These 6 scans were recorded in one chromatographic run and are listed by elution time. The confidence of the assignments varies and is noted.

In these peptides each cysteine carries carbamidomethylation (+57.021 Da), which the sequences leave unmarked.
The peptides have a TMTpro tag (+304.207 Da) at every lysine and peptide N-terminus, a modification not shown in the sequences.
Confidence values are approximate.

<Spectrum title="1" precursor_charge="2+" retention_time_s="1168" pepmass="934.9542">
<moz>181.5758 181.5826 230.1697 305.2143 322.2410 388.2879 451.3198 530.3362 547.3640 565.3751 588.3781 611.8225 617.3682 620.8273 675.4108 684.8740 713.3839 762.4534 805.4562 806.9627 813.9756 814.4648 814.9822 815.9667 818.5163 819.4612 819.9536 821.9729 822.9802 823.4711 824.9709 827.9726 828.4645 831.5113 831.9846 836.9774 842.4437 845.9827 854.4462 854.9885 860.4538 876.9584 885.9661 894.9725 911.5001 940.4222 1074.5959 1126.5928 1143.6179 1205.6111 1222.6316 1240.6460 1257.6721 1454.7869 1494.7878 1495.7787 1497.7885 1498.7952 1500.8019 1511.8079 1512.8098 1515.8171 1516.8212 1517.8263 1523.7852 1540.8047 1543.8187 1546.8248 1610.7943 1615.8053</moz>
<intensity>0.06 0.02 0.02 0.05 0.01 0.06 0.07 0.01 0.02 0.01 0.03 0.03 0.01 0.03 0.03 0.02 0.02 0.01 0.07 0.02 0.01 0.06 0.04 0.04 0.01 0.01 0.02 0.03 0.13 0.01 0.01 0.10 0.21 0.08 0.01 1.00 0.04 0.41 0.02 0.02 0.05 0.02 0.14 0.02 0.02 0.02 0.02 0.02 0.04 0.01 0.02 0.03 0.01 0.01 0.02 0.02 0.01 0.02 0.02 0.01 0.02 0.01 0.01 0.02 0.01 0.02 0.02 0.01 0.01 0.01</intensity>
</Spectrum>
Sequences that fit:
1. S(ph)RS(ph)QDRSHK: 90%
Mods: phosphorylation on S1 and phosphorylation on S3 | Precursor mass error: -0.7 ppm | Share of listed intensity explained: 14%
Fragment annotation: tag ion = 305.2143, y1 = 451.3198, b2-H3PO4 = 530.3362, y2 = 588.3781, y3 = 675.4108, y4 = 831.5113, precursor-H3PO4 2+ = 885.9661, b5-H3PO4 = 940.4222, y6 = 1074.5959, y7-H3PO4 = 1143.6179

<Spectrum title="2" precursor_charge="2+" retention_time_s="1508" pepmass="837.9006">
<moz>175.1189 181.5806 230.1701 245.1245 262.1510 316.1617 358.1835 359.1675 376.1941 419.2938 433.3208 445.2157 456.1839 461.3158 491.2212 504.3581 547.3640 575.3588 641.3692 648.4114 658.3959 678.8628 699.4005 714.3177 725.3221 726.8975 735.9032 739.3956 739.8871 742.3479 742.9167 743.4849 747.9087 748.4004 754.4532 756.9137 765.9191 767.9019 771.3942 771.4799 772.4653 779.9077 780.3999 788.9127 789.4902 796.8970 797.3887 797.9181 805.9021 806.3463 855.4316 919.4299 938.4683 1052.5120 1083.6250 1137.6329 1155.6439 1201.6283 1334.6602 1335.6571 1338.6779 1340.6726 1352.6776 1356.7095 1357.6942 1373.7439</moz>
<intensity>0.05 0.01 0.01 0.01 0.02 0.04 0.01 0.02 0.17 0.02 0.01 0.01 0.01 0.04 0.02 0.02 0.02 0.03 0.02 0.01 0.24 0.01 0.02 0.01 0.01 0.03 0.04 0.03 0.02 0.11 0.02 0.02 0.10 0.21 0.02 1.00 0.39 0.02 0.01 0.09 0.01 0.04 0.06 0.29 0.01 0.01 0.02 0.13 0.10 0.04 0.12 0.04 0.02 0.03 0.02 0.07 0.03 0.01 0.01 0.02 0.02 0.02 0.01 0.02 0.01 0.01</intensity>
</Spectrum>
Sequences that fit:
1. RNT(ph)LPAM(ox)DNSR: 99%
Mods: phosphorylation on T3 and oxidation on M7 | Precursor mass error: -0.9 ppm | Share of listed intensity explained: 35%
Fragment annotation: y1 = 175.1189, y2-NH3 = 245.1245, y2 = 262.1510, y3-H2O = 358.1835, y3-NH3 = 359.1675, y3 = 376.1941, a1 = 433.3208, b1 = 461.3158, y4 = 491.2212, a2 = 547.3640, b2 = 575.3588, b3-H3PO4 = 658.3959, y7-CH4SO = 742.3479, b4-H3PO4 = 771.4799, precursor-H3PO4 2+ = 788.9127, precursor-CH4SO 2+ = 805.9021, y7 = 806.3463, y8-CH4SO = 855.4316, y8 = 919.4299, b8-H3PO4 = 1201.6283

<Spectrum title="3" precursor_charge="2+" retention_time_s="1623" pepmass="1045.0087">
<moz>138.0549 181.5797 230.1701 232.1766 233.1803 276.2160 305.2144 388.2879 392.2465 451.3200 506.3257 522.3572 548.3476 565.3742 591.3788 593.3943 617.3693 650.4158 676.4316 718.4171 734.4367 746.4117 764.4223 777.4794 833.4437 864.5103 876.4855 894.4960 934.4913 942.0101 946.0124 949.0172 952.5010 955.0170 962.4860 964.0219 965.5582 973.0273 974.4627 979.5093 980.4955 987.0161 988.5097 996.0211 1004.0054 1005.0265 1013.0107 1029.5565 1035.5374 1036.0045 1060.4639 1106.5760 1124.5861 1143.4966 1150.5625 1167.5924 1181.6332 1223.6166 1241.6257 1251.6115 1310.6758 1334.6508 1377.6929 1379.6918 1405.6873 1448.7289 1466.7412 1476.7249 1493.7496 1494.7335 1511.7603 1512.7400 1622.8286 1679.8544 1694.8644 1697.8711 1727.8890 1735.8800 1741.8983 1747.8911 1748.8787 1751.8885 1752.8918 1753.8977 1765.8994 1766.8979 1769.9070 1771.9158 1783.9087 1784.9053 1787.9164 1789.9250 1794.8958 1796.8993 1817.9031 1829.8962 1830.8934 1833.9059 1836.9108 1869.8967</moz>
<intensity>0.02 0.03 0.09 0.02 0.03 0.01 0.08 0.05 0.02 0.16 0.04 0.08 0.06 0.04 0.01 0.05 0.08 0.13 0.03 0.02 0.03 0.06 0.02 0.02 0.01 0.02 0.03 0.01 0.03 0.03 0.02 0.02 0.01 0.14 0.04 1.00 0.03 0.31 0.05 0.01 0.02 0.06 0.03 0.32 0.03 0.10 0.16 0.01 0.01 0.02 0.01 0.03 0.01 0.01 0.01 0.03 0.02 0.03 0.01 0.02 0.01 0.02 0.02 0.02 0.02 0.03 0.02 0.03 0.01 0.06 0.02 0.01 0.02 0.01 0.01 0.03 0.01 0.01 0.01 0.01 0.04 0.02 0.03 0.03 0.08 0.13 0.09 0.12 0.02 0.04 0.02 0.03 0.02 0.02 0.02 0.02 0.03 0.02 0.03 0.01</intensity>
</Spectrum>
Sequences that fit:
1. SRSES(ph)ETSTM(ox)AAK: 50%
2. SRS(ph)ESETSTM(ox)AAK: 45%
Positional isomers that this scan does not fully resolve.
Fragment annotation (top candidate): tag ion = 305.2144, b1 = 392.2465, y1 = 451.3200, y2 = 522.3572, b2 = 548.3476, y3 = 593.3943, b3-H2O = 617.3693, y4-CH4SO = 676.4316, b4-H2O = 746.4117, b4 = 764.4223, y5-CH4SO = 777.4794, b5-H3PO4 = 833.4437, y6-CH4SO = 864.5103, b6-H3PO4 = 962.4860, y7-CH4SO = 965.5582, precursor-H3PO4 2+ = 996.0211, precursor-CH4SO 2+ = 1013.0107, y7 = 1029.5565, precursor-H2O 2+ = 1036.0045, b6 = 1060.4639, b7-H2O = 1143.4966, b8-H3PO4 = 1150.5625, b9-H3PO4 = 1251.6115

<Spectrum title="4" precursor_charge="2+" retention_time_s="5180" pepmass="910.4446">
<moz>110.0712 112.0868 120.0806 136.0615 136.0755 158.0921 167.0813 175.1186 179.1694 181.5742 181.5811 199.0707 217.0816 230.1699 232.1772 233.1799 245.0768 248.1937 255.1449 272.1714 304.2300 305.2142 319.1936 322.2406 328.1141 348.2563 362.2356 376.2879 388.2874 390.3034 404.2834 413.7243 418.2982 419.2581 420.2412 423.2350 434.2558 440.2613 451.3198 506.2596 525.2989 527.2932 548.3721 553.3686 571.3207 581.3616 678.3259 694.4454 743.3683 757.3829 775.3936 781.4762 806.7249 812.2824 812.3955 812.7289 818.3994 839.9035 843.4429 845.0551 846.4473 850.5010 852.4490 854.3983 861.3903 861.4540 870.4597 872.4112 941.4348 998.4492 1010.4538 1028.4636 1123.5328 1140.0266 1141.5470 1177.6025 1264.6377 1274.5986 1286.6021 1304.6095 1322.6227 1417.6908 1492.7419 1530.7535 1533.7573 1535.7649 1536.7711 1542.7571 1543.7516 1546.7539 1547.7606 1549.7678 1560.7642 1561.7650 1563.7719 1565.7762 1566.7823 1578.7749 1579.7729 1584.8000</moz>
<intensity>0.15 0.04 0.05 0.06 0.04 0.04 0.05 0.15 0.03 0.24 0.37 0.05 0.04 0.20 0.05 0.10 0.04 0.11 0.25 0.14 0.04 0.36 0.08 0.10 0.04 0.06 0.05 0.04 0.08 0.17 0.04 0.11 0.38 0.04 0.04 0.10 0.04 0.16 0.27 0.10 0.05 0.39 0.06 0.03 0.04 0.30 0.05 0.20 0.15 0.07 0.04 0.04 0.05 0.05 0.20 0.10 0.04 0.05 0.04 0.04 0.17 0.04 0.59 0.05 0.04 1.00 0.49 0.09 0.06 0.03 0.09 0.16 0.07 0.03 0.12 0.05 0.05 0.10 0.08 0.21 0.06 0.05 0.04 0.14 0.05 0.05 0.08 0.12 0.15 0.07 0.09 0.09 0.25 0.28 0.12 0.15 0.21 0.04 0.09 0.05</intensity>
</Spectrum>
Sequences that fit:
1. LYLSS(ph)ESESPAPR: 98%
Mods: phosphorylation on S5 | Precursor mass error: +1.2 ppm | Share of listed intensity explained: 38%
Fragment annotation: immonium R-NH3 = 112.0868, immonium Y = 136.0755, y1-NH3 = 158.0921, y1 = 175.1186, y2-NH3 = 255.1449, y2 = 272.1714, tag ion = 305.2142, a1 = 390.3034, b1 = 418.2982, y4-NH3 = 423.2350, y4 = 440.2613, y5 = 527.2932, a2 = 553.3686, b2 = 581.3616, b3 = 694.4454, y7 = 743.3683, b4 = 781.4762, b5-H3PO4 = 850.5010, y8-H2O = 854.3983, precursor-H3PO4 2+ = 861.4540, y8 = 872.4112, y9-H3PO4 = 941.4348, y10-H3PO4 = 1028.4636, y11-H3PO4 = 1141.5470, y12-H3PO4 = 1304.6095

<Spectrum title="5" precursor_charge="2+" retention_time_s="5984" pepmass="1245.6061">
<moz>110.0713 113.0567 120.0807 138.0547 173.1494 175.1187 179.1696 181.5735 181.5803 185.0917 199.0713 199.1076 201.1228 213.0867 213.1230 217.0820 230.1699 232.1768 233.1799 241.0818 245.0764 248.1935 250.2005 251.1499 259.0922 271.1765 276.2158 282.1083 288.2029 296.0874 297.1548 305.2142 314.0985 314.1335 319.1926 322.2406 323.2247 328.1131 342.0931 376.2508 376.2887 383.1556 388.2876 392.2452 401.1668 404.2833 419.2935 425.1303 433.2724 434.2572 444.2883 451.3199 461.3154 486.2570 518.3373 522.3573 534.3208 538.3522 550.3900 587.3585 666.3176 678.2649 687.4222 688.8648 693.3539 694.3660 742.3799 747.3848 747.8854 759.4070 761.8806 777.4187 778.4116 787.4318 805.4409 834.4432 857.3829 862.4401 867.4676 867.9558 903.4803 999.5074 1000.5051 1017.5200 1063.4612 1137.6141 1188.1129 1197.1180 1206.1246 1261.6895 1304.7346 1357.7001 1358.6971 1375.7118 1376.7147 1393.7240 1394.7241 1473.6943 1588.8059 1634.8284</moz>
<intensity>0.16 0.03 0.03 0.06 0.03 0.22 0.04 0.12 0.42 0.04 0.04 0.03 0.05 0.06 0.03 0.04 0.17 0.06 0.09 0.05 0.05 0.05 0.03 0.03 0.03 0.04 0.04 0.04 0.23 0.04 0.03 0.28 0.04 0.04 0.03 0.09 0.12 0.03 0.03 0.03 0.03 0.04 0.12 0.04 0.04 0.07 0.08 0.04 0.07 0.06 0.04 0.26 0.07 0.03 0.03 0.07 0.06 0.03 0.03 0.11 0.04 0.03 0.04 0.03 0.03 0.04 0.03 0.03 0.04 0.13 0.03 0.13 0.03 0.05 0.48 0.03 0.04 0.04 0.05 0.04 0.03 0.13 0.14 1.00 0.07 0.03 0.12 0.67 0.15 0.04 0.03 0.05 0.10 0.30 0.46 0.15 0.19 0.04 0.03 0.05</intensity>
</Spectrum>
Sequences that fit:
1. RGS(ph)GDTSSLIDPDTSLSELR: 80%
Fragment annotation: y1 = 175.1187, y2-NH3 = 271.1765, y2 = 288.2029, tag ion = 305.2142, internal PDT = 314.1335, internal DPD = 328.1131, internal PDTS = 401.1668, b1 = 461.3154, b2 = 518.3373, b3-H3PO4 = 587.3585, b5-H3PO4 = 759.4070, y7-H2O = 787.4318, y7 = 805.4409, b5 = 857.3829, y9-H2O = 999.5074, y9-H2O isotope = 1000.5051, y9 = 1017.5200, b11-H3PO4 = 1375.7118, b11-H3PO4 isotope = 1376.7147, b11 = 1473.6943

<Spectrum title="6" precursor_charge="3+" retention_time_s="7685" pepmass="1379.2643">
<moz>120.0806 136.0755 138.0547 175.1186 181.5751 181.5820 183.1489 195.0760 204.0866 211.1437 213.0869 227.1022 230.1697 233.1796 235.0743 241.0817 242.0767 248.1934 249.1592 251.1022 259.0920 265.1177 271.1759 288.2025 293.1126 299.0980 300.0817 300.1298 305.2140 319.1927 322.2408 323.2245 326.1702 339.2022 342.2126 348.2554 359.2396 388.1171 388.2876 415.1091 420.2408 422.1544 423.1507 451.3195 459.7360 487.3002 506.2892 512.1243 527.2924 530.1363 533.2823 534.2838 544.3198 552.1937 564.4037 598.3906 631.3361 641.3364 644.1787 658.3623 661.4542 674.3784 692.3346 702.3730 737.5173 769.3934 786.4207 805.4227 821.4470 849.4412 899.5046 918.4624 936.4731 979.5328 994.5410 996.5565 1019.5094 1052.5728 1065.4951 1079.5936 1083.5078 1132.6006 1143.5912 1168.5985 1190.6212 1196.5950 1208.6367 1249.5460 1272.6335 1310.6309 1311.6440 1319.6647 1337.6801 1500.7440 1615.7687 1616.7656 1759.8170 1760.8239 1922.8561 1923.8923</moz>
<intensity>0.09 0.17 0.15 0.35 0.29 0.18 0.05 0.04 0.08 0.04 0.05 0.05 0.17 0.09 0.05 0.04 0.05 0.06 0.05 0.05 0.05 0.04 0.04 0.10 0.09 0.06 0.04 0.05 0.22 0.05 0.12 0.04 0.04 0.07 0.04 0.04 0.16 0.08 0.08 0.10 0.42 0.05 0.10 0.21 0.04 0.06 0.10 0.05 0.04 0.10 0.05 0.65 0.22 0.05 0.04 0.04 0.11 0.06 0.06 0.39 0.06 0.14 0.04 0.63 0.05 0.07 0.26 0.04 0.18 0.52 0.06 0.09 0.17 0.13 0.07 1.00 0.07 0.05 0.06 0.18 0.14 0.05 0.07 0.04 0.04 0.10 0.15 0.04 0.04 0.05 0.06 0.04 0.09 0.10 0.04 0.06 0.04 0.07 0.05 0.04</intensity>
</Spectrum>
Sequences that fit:
1. DNPAFSM(ox)LNDS(ph)DDDVIYGSDYEEM(ox)PLQNGQAIR: 55%
2. DNPAFSM(ox)LNDSDDDVIYGS(ph)DYEEM(ox)PLQNGQAIR: 30%
3. DNPAFSM(ox)LNDSDDDVIYGSDY(ph)EEM(ox)PLQNGQAIR: 10%
4. DNPAFSM(ox)LNDSDDDVIY(ph)GSDYEEM(ox)PLQNGQAIR: 5%
Positional isomers that this scan does not fully resolve.
Fragment annotation (top candidate): immonium F = 120.0806, immonium Y = 136.0755, y1 = 175.1186, internal PL-CO = 183.1489, internal PL = 211.1437, internal SM(ox) = 235.0743, internal EE-H2O = 241.0817, internal EE = 259.0920, internal YE-CO = 265.1177, y2-NH3 = 271.1759, y2 = 288.2025, internal YE = 293.1126, internal QNG = 300.1298, tag ion = 305.2140, internal PLQ = 339.2022, y3-NH3 = 342.2126, y3 = 359.2396, b1 = 420.2408, internal YEE = 422.1544, internal YGSD = 423.1507, y4 = 487.3002, a2 = 506.2892, y5-NH3 = 527.2924, b2 = 534.2838, y5 = 544.3198, b3 = 631.3361, y6-NH3 = 641.3364, y6 = 658.3623, a4 = 674.3784, y12-H2O 2+ = 692.3346, b4 = 702.3730, y7-NH3 = 769.3934, y7 = 786.4207, a5 = 821.4470, b5 = 849.4412, y8 = 899.5046, b6-H2O = 918.4624, b6 = 936.4731, y9-NH3 = 979.5328, y9 = 996.5565, b7-CH4SO = 1019.5094, b7-H2O = 1065.4951, y10-CH4SO = 1079.5936, b7 = 1083.5078, b8-CH4SO = 1132.6006, y10 = 1143.5912, a8 = 1168.5985, b8 = 1196.5950, y11-CH4SO = 1208.6367, y11 = 1272.6335, b9 = 1310.6309, b9 isotope = 1311.6440, y12-CH4SO = 1337.6801, y13-CH4SO = 1500.7440, y14-CH4SO = 1615.7687, y14-CH4SO isotope = 1616.7656, y16-CH4SO = 1759.8170, y16-CH4SO isotope = 1760.8239

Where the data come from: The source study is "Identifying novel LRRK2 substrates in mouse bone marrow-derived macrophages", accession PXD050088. Species sampled: Mus musculus. Sample details: material: bone marrow-derived macrophages. Enzyme: trypsin. Run on Orbitrap Eclipse, fragmented with HCD.